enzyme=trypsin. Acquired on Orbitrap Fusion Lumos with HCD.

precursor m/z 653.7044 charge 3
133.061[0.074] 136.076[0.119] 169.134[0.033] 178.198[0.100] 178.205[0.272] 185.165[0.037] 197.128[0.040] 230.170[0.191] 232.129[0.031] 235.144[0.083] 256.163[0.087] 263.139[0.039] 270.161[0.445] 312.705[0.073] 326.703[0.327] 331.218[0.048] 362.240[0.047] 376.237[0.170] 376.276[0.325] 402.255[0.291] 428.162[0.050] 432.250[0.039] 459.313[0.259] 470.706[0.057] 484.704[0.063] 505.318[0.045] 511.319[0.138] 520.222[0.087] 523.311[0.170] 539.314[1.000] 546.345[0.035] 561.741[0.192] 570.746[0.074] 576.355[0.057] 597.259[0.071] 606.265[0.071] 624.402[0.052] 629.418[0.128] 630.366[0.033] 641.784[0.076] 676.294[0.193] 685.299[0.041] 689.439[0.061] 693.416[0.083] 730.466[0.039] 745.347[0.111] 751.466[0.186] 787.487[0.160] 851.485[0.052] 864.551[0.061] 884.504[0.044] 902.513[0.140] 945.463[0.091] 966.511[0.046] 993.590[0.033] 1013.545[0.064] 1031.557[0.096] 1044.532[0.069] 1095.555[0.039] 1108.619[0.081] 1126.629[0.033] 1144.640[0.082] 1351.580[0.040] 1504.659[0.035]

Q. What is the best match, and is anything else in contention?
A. (+229.16)-TAHIVLEDGTK(+42.01)M(+15.99)K(+229.16) (90%)

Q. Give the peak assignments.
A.
230.170: intact tag
270.161: b3++
326.703: b4++
331.218: b1+
376.237: b5++
376.276: y1+
402.255: b2+
459.313: y2-CH4SO+
511.319: a3+
523.311: y2+
539.314: b3+
629.418: y3-CH4SO+
693.416: y3+
730.466: y4-CH4SO+
751.466: b5+
787.487: y5-CH4SO+
851.485: y5+
864.551: b6+
902.513: y6-CH4SO+
966.511: y6+
993.590: b7+
1031.557: y7-CH4SO+
1095.555: y7+
1108.619: b8+
1144.640: y8-CH4SO+

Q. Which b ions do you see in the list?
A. b1, b2, b3, b4, b5, b6, b7 and b8.

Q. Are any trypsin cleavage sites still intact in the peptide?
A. None were missed.